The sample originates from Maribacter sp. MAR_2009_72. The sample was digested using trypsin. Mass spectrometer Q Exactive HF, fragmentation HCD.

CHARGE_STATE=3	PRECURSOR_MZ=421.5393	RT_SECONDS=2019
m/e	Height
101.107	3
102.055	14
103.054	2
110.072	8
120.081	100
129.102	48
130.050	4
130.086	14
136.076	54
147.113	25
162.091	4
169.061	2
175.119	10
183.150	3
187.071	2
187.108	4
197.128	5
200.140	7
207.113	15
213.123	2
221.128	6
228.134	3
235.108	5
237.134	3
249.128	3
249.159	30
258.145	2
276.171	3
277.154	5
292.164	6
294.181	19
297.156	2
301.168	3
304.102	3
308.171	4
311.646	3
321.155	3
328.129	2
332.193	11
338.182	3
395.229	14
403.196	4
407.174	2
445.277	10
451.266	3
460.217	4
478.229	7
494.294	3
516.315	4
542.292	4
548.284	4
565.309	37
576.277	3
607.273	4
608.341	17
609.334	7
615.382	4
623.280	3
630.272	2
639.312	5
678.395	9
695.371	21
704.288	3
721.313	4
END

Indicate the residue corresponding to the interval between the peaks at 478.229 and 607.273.
That is a gap of 129.044, so it matches glutamate (E) (residue mass 129.043).

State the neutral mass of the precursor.
First m/z − 1.00728, then × 3: 1261.596 Da.

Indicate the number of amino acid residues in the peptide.
10 residues.

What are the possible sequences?
KYEGENFTFK (99%)

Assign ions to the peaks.
101.107 a1, 102.055 imm. E, 120.081 imm. F, 129.102 y1-18, 130.086 y1-17, 136.076 imm. Y, 147.113 y1, 169.061 internal EG-18, 187.071 internal EG, 276.171 y2-18, 277.154 y2-17, 292.164 b2, 294.181 y2, 395.229 y3, 403.196 b3-18, 460.217 b4-18, 478.229 b4, 542.292 y4, 607.273 b5, 639.312 y5-17, 704.288 b6-17, 721.313 b6
Another precursor seems to contribute: FSYLGQK [z=2] - 235.108 b2, 332.193 y3, 445.277 y4, 608.341 y5, 695.371 y6